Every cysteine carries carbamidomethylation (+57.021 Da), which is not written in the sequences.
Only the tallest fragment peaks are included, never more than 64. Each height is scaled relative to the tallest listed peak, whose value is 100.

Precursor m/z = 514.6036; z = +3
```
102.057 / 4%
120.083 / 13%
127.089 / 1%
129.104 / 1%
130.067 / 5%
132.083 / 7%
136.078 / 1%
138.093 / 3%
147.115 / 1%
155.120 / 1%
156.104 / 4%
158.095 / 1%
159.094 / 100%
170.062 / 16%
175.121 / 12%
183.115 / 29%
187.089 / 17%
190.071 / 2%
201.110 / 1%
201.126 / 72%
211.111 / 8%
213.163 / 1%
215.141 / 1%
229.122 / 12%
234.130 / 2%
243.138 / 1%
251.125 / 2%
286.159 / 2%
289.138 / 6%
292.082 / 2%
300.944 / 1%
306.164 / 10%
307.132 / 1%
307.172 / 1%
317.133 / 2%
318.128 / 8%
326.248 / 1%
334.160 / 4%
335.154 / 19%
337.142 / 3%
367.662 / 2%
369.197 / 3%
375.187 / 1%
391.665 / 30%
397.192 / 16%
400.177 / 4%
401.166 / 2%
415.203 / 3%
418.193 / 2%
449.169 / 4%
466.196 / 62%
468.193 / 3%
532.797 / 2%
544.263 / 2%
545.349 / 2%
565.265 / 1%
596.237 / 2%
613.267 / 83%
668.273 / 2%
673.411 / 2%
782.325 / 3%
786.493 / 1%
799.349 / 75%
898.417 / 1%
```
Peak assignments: 147.115 = y(1) +K; 532.797 = y(9)^2+; 136.078 = Imm-Y; 159.094 = Imm-W
Shortlist:
* WQYPNDIDHILK	possible, 45%

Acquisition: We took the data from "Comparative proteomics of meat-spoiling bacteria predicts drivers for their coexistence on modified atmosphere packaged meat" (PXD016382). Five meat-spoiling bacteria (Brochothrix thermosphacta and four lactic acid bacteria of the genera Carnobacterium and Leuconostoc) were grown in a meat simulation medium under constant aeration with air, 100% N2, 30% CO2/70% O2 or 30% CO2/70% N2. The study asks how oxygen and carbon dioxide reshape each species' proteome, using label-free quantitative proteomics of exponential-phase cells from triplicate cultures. Sample details: material: bacterial cells; medium: meat simulation medium; time: exponential growth phase. The digest was prepared with trypsin. Precursors were fragmented using HCD; instrument: Q Exactive HF-X.